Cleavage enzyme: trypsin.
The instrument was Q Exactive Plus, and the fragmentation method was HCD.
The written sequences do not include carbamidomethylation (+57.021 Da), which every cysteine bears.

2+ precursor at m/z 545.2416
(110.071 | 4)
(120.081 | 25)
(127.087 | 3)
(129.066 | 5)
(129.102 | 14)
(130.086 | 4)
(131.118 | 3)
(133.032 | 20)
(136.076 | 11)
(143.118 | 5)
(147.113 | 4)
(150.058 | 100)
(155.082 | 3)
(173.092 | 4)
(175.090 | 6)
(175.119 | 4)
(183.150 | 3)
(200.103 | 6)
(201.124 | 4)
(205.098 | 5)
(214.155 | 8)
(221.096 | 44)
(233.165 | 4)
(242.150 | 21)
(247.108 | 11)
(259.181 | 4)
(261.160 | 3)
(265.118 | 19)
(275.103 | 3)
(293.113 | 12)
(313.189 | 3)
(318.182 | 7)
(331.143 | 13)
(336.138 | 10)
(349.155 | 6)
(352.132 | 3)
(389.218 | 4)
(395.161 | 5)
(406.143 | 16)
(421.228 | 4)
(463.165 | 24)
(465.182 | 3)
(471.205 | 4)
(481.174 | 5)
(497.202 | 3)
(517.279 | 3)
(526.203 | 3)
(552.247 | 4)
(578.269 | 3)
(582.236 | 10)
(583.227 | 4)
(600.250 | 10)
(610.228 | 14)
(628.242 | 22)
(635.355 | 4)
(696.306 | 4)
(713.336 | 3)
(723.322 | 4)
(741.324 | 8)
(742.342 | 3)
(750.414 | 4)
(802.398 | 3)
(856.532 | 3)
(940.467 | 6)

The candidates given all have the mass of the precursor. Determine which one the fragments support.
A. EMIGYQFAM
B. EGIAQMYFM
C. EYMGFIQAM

Candidate C, EYMGFIQAM. Matched b and y ions stand at 2 for A, 1 for B and 7 for C.

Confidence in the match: 0.99
Explained peaks: 120.081 imm(F); 136.076 imm(Y); 150.058 y_1; 200.103 QA internal; 205.098 GF internal; 214.155 IQ-CO internal; 221.096 y_2; 233.165 FI-CO internal; 242.150 IQ internal; 261.160 FI internal; 265.118 a_2; 275.103 b_2-H2O; 293.113 b_2; 313.189 IQA internal; 318.182 GFI internal; 331.143 y_3-H2O; 336.138 MGF internal; 349.155 y_3; 352.132 YMG internal; 389.218 FIQ internal; 406.143 b_3-H2O; 463.165 b_4-H2O; 481.174 b_4; 600.250 a_5; 610.228 b_5-H2O; 628.242 b_5; 713.336 a_6; 723.322 b_6-H2O; 741.324 b_6